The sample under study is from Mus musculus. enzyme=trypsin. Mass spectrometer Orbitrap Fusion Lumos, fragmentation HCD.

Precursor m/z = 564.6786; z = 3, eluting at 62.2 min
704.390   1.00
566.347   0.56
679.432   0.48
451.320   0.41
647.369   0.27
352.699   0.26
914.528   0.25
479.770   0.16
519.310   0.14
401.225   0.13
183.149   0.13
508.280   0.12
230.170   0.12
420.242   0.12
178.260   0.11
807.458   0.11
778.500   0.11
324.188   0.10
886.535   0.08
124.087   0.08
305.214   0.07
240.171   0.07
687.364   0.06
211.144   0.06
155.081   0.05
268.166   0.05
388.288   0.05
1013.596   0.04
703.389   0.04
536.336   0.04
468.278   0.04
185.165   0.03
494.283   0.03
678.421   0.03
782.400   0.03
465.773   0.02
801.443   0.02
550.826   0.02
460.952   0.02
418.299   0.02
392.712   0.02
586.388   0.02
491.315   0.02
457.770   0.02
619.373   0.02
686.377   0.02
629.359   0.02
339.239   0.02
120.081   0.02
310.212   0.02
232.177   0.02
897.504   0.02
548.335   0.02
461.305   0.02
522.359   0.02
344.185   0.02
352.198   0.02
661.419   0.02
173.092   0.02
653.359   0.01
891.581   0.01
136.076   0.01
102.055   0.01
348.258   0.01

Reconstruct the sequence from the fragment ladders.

The precursor sits at m/z 564.6786 with charge 3+, so the neutral mass is 1691.014 Da.

y series | from C-terminus | start H2O + H+ (19.018):
y1 451.320: +432.302 = K(+304.21)
y2 566.347: +115.027 = D
y3 679.432: +113.085 = L/I
y4 778.500: +99.068 = V
y5 891.581: +113.081 = L/I
Remaining mass between the last y ion and MH+: 800.44 = an unread stretch

b series, N-terminal residue first, counted from a proton (1.007):
b1 420.242: +419.235 = D with the terminal +304.21
b2 519.310: +99.068 = V
b3 647.369: +128.059 = Q
b4 704.390: +57.021 = G
b5 801.443: +97.053 = P
b6 914.528: +113.085 = L/I
b7 1013.596: +99.068 = V
Difference between MH+ less water and the last b ion: 660.41 = an unread stretch

Spectrum assigned to (tmtpro)-DVQGPLVLDK(tmtpro) (calc. 1691.011 Da). Note that the steps do not separate L from I.

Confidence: 99%
Peak assignments:
155.081,GP internal
183.149,PL-CO internal
211.144,PL internal
268.166,GPL internal
305.214,tag ion
310.212,PLV internal
420.242,b(1)
451.320,y(1)
491.315,a(2)
519.310,b(2)
548.335,y(2)-H2O
566.347,y(2)
619.373,a(3)
629.359,b(3)-H2O
647.369,b(3)
661.419,y(3)-H2O
679.432,y(3)
686.377,b(4)-H2O
687.364,b(4)-NH3
704.390,b(4)
778.500,y(4)
801.443,b(5)
886.535,a(6)
891.581,y(5)
897.504,b(6)-NH3
914.528,b(6)
1013.596,b(7)